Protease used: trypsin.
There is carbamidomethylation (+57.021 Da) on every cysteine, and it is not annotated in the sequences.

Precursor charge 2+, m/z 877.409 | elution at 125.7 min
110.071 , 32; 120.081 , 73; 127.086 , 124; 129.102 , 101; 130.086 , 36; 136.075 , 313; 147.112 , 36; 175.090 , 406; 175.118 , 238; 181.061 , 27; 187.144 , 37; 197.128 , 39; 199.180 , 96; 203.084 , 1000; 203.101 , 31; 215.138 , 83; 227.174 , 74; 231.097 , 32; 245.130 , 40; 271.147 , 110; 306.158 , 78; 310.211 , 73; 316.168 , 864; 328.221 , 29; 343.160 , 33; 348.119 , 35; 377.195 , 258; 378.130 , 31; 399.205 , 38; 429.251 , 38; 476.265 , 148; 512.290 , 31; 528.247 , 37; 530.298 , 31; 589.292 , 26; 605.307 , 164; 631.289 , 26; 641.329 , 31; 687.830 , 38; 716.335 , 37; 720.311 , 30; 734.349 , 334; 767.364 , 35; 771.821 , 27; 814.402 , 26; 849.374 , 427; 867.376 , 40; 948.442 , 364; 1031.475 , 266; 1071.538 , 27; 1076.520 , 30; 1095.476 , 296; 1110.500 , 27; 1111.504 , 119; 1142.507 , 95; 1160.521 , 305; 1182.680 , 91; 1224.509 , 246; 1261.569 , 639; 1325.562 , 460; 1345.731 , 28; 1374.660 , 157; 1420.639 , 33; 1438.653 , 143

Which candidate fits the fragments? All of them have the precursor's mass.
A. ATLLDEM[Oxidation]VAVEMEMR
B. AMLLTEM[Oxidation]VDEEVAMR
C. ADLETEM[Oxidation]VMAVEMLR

B. Count the b and y ions that match: 3 for A, 16 for B and 1 for C.

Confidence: 99%
Assigned peaks:
- 175.090: a_2+
- 175.118: y_1+
- 187.144: internal-LT-CO
- 197.128: internal-LT-H2O
- 199.180: internal-LL-CO
- 203.084: b_2+
- 203.101: internal-TE-CO
- 215.138: internal-LT
- 227.174: internal-LL
- 231.097: internal-TE
- 245.130: internal-ML
- 306.158: y_2+
- 310.211: internal-LLT-H2O
- 316.168: b_3+
- 328.221: internal-LLT
- 377.195: y_3+
- 378.130: internal-TEM[Oxidation]
- 429.251: b_4+
- 476.265: y_4+
- 512.290: b_5-H2O+
- 530.298: b_5+
- 605.307: y_5+
- 641.329: b_6-H2O+
- 716.335: y_6-H2O+
- 734.349: y_6+
- 767.364: y_13-H2O++
- 849.374: y_7+
- 948.442: y_8+
- 1031.475: y_9-CH4SO+
- 1095.476: y_9+
- 1160.521: y_10-CH4SO+
- 1224.509: y_10+
- 1261.569: y_11-CH4SO+
- 1325.562: y_11+
- 1374.660: y_12-CH4SO+
- 1420.639: y_12-H2O+
- 1438.653: y_12+